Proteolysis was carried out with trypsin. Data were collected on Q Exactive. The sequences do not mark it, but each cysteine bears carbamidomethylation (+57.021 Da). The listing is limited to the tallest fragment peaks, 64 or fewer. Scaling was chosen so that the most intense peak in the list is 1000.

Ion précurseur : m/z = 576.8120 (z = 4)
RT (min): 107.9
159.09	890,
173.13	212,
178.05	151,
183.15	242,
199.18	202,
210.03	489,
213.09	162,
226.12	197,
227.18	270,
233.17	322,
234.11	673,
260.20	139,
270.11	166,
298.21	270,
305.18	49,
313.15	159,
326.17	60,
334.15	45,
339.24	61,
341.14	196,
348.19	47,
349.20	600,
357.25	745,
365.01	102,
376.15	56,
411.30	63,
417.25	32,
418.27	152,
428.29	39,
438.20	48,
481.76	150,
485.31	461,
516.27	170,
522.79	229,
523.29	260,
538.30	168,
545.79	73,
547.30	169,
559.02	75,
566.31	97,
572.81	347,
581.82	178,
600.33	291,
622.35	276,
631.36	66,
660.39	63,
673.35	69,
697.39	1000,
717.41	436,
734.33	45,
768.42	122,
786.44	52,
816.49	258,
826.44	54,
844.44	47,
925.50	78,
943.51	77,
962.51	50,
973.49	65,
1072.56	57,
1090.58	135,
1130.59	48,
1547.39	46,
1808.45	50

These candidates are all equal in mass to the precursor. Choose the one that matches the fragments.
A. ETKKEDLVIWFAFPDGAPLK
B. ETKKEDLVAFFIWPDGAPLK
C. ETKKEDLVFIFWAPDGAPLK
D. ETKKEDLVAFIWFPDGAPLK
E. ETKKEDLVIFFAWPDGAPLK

Answer: C (ETKKEDLVFIFWAPDGAPLK). b and y ions matched in the spectrum: 9 for A, 9 for B, 12 for C, 9 for D and 9 for E.

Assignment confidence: confident
Interpreted peaks: 260.20 y2, 357.25 y3, 428.29 y4, 485.31 y5, 600.33 y6, 697.39 y7, 349.20 y7++, 768.42 y8, 844.44 b7, 943.51 b8, 1090.58 b9, 545.79 b9++, 339.24 y3-H2O, 213.09 b2-H2O, 826.44 b7-H2O, 925.50 b8-H2O, 1072.56 b9-H2O, 226.12 internal GAP, 270.11 internal PDG, 341.14 internal APDG, 438.20 internal PDGAP, 159.09 immonium W
Probably co-isolated: IPAMLTTPHLSVPQVGLELASK/4 at m/z 576.33, with 305.18 y3, 418.27 y4, 547.30 y5, 660.39 y6, 717.41 y7, 962.51 b9